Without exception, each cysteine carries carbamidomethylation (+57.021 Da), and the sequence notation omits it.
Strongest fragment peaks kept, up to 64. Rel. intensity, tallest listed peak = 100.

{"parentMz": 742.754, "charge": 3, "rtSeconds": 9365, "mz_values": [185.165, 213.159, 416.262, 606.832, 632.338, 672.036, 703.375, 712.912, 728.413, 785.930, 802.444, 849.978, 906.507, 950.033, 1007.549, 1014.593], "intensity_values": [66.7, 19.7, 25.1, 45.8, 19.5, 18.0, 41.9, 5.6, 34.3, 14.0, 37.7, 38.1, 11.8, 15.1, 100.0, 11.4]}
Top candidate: VIDSLKDGRLDIVVATDVAAR [almost certain]
Mods: none | Molecular formula: C96H168N28O32 | Monoisotopic mass: 2225.2379 Da | Share of listed intensity explained: 100% | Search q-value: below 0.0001 | Protein: ATP-dependent RNA helicase DeaD (deaD, Q88LR1) | Organism: Pseudomonas putida
Peak assignments:
- y4, 416.262
- y6, 632.338
- y7, 703.375
- y8, 802.444
- y10, 1014.593
- y14^2, 728.413
- y15^2, 785.930
- y16^2, 849.978
- y17^2, 906.507
- y18^2, 950.033
- y19^2, 1007.549
- y19^3, 672.036
- b2, 213.159
- b11^2, 606.832
- b13^2, 712.912
- a2, 185.165

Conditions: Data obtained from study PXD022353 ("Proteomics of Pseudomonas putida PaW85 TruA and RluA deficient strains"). The analysed material came from Pseudomonas putida KT2440. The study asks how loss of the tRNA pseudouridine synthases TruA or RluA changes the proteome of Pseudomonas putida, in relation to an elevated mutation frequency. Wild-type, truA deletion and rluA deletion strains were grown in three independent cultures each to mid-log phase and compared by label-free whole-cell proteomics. The sample: strain: PaW85 (KT2440 isogenic); material: whole cells; genotype: truA deletion; medium: M9 glucose + casamino acids; time: mid-log phase. Proteins were cut into peptides with trypsin. The instrument was LTQ Orbitrap XL.